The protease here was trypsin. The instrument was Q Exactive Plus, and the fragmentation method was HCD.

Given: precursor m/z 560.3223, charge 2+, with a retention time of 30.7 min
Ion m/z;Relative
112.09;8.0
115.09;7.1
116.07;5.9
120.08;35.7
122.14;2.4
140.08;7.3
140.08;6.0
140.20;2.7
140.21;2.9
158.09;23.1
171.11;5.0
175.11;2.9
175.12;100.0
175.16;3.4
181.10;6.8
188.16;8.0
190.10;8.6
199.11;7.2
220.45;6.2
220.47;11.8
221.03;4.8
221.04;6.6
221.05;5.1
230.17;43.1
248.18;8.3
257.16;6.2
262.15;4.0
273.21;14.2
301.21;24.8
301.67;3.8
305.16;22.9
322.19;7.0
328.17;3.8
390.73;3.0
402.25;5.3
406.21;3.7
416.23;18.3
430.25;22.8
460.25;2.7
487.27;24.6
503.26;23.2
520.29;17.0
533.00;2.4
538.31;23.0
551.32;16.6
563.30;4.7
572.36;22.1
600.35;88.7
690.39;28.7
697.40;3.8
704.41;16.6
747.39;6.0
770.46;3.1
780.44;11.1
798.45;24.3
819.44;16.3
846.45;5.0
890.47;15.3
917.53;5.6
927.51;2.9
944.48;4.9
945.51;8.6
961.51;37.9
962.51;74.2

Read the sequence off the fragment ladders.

The precursor sits at m/z 560.3223 with charge 2+, so the neutral mass is 1118.630 Da.

Beginning at water plus a proton (19.018), read the y ions from the C-terminus:
y1 175.12: +156.10 = R
y2 322.19: +147.07 = F
y4 520.29: +198.10 = a gap consistent with P + T
y6 690.39: +170.10 = a gap consistent with A + V, or G + L/I
y7 819.44: +129.05 = E
Remainder from the last y ion to MH+: 300.20 = A with the terminal +229.16

b ions, from the N-terminus, starting at a proton (1.007):
b1 301.21: +300.20 = A with the terminal +229.16
b2 430.25: +129.04 = E
b3 487.27: +57.02 = G
b4 600.35: +113.08 = L/I
b5 697.40: +97.05 = P
b6 798.45: +101.05 = T
Remainder from the last b ion to MH+ minus water: 303.18 = a gap consistent with F + R

The match is (tmt)-AEGLPTFR (calculated mass 1118.629 Da). Note that the steps do not separate L from I.

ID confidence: 0.99
Ions assigned: 175.12 [y1] | 600.35 [b4] | 230.17 [whole tag] | 120.08 [F immonium] | 690.39 [y6] | 301.21 [b1] | 487.27 [b3] | 798.45 [b6] | 503.26 [y4-NH3] | 158.09 [y1-NH3] | 305.16 [y2-NH3] | 430.25 [b2] | 572.36 [a4] | 520.29 [y4] | 551.32 [p-H2O++] | 819.44 [y7] | 273.21 [a1] | 780.44 [b6-H2O] | 112.09 [R-NH3 immonium] | 199.11 [internal-PT] | 322.19 [y2] | 181.10 [internal-PT-H2O] | 402.25 [a2] | 171.11 [internal-GL] | 697.40 [b5] | 406.21 [y3-NH3] | 770.46 [a6] | 927.51 [b7-H2O]